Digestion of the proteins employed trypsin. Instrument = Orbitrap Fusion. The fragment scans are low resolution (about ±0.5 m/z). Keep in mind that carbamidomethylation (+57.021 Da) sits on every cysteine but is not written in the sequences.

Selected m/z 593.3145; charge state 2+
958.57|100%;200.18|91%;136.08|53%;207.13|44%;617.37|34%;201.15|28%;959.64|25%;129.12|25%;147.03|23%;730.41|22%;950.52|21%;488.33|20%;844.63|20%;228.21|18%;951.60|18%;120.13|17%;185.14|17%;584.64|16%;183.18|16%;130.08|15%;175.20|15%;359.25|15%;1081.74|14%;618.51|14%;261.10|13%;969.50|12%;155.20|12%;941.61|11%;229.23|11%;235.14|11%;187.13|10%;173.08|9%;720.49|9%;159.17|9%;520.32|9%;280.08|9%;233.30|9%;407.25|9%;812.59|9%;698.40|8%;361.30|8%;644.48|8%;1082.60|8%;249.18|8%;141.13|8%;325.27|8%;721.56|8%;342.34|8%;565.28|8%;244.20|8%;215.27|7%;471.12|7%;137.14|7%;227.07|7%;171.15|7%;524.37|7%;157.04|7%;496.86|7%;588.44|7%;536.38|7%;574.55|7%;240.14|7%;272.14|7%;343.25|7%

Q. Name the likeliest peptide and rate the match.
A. NINNIEEAIR
Estimated probability: 99%

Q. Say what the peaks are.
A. y8 at 958.57 | a2 at 200.18 | y5 at 617.37 | y8 M+1 at 959.64 | y6 at 730.41 | y4 at 488.33 | y7 at 844.63 | b2 at 228.21 | precursor-18(2+) at 584.64 | y1 at 175.20 | y3 at 359.25 | y5 M+1 at 618.51 | b6 at 698.40 | b3-17 at 325.27 | y9(2+) at 536.38

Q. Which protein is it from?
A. Pyridoxal phosphate homeostasis protein (BU549, P57614), residues 14 to 23.

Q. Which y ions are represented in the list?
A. y1, y3, y4, y5, y6, y7, y8 and y9.